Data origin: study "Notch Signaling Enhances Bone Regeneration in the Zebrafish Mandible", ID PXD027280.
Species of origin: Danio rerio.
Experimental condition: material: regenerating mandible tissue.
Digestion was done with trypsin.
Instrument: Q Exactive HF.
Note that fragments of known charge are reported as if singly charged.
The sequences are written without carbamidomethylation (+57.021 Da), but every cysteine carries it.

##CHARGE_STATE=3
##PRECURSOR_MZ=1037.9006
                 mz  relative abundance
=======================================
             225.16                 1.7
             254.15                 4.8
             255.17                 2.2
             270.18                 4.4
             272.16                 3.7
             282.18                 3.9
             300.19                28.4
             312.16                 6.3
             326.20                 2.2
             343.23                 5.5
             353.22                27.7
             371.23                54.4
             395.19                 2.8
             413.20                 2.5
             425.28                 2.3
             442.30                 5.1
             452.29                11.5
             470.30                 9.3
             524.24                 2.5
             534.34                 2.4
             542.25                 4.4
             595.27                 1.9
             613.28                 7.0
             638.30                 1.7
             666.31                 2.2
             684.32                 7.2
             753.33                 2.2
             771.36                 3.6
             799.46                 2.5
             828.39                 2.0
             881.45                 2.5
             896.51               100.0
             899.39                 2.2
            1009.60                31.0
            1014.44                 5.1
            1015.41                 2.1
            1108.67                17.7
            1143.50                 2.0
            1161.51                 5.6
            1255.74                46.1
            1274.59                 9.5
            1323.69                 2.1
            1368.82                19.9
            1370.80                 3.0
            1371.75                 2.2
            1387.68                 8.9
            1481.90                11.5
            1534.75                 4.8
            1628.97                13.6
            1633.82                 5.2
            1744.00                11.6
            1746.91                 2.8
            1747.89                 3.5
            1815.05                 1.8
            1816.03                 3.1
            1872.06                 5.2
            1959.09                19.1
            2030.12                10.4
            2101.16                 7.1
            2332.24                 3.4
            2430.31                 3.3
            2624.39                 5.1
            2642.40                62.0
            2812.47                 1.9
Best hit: TVVAVPDVTEAASGADFLIFVIPHQFIVR
Confidence: 0.99
Next best: -
Formula: C146H227N35O40
Precursor error: -0.2 ppm
Organism: Danio rerio
Residues the ladder does not order: T1-V3, P6-D7, V8-E10, H24-Q25, F26-R29
Fragment ions:
m/z 270.18: int. VVA
m/z 282.18: b3-H2O
m/z 300.19: b3
m/z 312.16: int. VPD
m/z 343.23: a4
m/z 353.22: b4-H2O
m/z 371.23: b4
m/z 413.20: int. PDVT
m/z 442.30: a5
m/z 452.29: b5-H2O
m/z 470.30: b5
m/z 534.34: y4
m/z 542.25: int. PDVTE
m/z 613.28: int. PDVTEA
m/z 799.46: y6
m/z 896.51: y7
m/z 1009.60: y8
m/z 1108.67: y9
m/z 1255.74: y10
m/z 1368.82: y11
m/z 1481.90: y12
m/z 1628.97: y13
m/z 1744.00: y14
m/z 1815.05: y15
m/z 1872.06: y16
m/z 1959.09: y17
m/z 2030.12: y18
m/z 2101.16: y19
m/z 2430.31: y22
m/z 2624.39: y24-H2O
m/z 2642.40: y24